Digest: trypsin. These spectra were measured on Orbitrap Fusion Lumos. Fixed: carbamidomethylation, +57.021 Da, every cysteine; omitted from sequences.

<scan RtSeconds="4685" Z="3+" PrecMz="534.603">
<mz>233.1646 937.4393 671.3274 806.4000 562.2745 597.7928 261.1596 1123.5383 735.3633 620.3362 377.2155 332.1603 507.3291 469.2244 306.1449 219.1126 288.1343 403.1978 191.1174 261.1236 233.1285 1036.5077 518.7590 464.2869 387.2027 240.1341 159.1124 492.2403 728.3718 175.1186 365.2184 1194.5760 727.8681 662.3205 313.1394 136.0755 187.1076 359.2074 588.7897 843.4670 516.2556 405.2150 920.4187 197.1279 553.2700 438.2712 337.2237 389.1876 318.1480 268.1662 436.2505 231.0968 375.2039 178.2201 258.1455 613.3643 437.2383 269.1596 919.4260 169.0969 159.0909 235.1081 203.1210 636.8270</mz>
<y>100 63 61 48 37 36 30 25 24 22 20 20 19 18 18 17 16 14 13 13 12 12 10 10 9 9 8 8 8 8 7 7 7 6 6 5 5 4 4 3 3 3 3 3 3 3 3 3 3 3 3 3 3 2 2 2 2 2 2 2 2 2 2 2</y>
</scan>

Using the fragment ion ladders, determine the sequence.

The precursor at m/z 534.603 with charge 3+ has a neutral mass of 1600.787 Da.

Beginning at water plus a proton (19.018), read the y ions from the C-terminus:
y1 175.1186: +156.1008 = R
y3 377.2155: +202.0969 = possibly A + M, or T + T
y4 492.2403: +115.0248 = D
y5 620.3362: +128.0959 = K
y6 735.3633: +115.0271 = D
y7 806.4000: +71.0367 = A
y8 937.4393: +131.0393 = M
y9 1036.5077: +99.0684 = V
y10 1123.5383: +87.0306 = S
y11 1194.5760: +71.0377 = A
From the last y ion to the intact peptide (MH+): 407.22 = residues left unassigned

Result: [gap 407.22]ASVMADKD[gap 202.0969]R, incomplete where a mass is shown.

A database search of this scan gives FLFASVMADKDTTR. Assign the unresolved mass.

- FLF: calculated 407.221, observed 407.22
- TT: calculated 202.095, observed 202.0969
The peptide's calculated mass is 1600.792 Da.

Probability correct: 0.99
Peak identities: 159.1124 int. SV-CO; 169.0969 int. SV-H2O; 175.1186 y1; 187.1076 int. SV; 191.1174 int. FA-CO; 219.1126 int. FA; 233.1646 a2; 240.1341 int. ASV-H2O; 258.1455 int. ASV; 261.1596 b2; 288.1343 int. FAS-H2O; 306.1449 int. FAS; 318.1480 int. SVM; 359.2074 y3-H2O; 377.2155 y3; 389.1876 int. ASVM; 405.2150 int. FASV; 469.2244 y8++; 492.2403 y4; 518.7590 y9++; 553.2700 y10-H2O++; 562.2745 y10++; 588.7897 y11-H2O++; 597.7928 y11++; 620.3362 y5; 662.3205 y12-H2O++; 671.3274 y12++; 727.8681 y13++; 728.3718 y13++ isotope; 735.3633 y6; 806.4000 y7; 919.4260 y8-H2O; 920.4187 y8-NH3; 937.4393 y8; 1036.5077 y9; 1123.5383 y10; 1194.5760 y11